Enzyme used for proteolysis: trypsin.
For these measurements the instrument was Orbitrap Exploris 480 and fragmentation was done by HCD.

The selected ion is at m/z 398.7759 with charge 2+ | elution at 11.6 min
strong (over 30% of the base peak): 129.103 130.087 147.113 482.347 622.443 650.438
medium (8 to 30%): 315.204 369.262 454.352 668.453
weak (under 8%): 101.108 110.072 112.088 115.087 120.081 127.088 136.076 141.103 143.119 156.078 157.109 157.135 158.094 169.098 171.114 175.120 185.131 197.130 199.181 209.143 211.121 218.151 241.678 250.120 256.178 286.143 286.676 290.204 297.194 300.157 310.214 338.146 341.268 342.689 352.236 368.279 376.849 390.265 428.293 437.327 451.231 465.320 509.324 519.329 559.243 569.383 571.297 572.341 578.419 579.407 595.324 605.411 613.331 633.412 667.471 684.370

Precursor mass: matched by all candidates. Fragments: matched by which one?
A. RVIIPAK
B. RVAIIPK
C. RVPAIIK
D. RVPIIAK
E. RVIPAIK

A fits best.

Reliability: 0.99
Peak labels: y1 +K at 147.113, y2 +A at 218.151, y3 +P at 315.204, y4 +I at 428.293, b2 +RV at 256.178, b3 +I at 369.262, b4 +I at 482.347, b4++ at 241.678, b5++ +P at 290.204, b6 +A at 650.438, y1-H2O at 129.103, y1-NH3 at 130.087, y3-H2O at 297.194, b3-NH3 at 352.236, b4-NH3 at 465.320, b6-NH3 at 633.412, a3 at 341.268, a4 at 454.352, a6 at 622.443, prec-NH3++ at 390.265, PA-CO internal at 141.103, PA internal at 169.098, immonium K at 101.108, immonium R-NH3 at 112.088